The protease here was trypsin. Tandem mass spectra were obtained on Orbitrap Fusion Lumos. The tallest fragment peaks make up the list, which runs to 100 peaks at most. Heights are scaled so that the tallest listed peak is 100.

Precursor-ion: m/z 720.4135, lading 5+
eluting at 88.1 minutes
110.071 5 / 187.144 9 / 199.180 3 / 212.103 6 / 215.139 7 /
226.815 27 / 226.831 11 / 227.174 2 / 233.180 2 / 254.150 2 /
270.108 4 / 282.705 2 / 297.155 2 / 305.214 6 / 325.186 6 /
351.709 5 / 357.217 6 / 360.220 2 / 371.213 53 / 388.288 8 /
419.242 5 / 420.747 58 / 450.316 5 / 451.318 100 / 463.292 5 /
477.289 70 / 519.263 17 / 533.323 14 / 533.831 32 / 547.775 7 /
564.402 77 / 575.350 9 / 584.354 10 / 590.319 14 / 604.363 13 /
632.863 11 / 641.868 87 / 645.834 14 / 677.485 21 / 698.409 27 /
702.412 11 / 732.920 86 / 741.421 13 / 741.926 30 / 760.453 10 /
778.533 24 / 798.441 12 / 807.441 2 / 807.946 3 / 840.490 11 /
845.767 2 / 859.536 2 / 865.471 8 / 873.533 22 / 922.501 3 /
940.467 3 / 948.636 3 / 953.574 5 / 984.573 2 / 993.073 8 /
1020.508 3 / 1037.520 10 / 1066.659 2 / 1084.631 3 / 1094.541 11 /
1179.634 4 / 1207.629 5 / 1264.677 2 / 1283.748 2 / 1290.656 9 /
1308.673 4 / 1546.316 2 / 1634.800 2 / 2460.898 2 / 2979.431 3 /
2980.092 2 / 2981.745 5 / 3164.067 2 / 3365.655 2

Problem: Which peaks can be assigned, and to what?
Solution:
- 451.318: y1
- 564.402: y2
- 282.705: y2++
- 677.485: y3
- 778.533: y4
- 948.636: y6
- 1283.748: y9
- 993.073: y13++
- 533.323: b2
- 604.363: b3
- 741.421: b4
- 371.213: b4++
- 840.490: b5
- 420.747: b5++
- 953.574: b6
- 477.289: b6++
- 1066.659: b7
- 533.831: b7++
- 584.354: b8++
- 641.868: b9++
- 698.409: b10++
- 741.926: b11++
- 807.441: b12++
- 984.573: y13-NH3++
- 575.350: b8-H2O++
- 632.863: b9-H2O++
- 732.920: b11-H2O++
- 798.441: b12-H2O++
- 187.144: int. IT-CO
- 199.180: int. LI-CO
- 215.139: int. IT
- 227.174: int. LI
- 270.108: int. PGD
- 702.412: int. PGDK[TMTpro]
- 865.471: int. PGDK[TMTpro]Y
- 110.071: imm. H
- 305.214: tag ion
- 807.946: b12++ 13C

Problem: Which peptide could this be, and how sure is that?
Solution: [TMTpro]-LDAHVLITDLSMPGDK[TMTpro]YGDGITLIK[TMTpro]
Confidence: 99%